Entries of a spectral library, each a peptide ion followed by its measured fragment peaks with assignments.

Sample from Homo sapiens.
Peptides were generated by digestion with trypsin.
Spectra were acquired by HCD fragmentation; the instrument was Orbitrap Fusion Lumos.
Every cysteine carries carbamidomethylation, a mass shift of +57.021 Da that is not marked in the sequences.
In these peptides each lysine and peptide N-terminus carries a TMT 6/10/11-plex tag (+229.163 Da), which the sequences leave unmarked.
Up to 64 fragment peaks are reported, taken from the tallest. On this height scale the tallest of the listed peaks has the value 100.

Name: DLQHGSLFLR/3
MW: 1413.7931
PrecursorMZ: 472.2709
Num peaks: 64
110.071 96 imm(H)
120.081 10 imm(F)
158.092 6 y1-NH3
173.128 6 SL-CO internal
175.119 27 y1
178.336 3
195.088 7 HG internal
201.123 3 SL internal
221.103 5
230.170 15 intact tag
233.165 7 LF-CO internal
240.134 9
261.160 5 LF internal
271.177 10 y2-NH3
273.213 6
288.203 5 y2
339.693 22
340.200 5
343.255 4
345.198 50 b1
348.204 9
353.197 2 b4-H2O^2
353.691 7 b4-NH3^2
359.213 8
362.204 14 b4^2
376.277 4
377.217 3
382.201 3 b5-NH3^2
390.715 13 b5^2
405.213 3 GSLF internal
406.232 3 y7-H2O^2
415.238 16 y7^2
418.245 9 y3-NH3
420.233 5
425.225 8 b6-H2O^2
425.721 5 b6-NH3^2
430.287 17 a2
434.230 18 b6^2
435.272 12 y3
444.304 2
457.292 4
458.282 55 b2
460.594 4
466.269 3 p-H2O^3
466.598 4 p-NH3^3
467.769 3
475.308 36
476.775 4
481.767 4 b7-H2O^2
490.772 3 b7^2
507.763 3
521.762 6
542.274 2
548.356 13 y4
558.345 25 a3
564.305 3 b8^2
569.313 4 b3-NH3
586.340 97 b3
629.855 3
635.387 29 y5
674.398 9 y6-H2O
675.389 5 y6-NH3
692.409 100 y6
829.466 18 y7
Certainty: near certain, 99%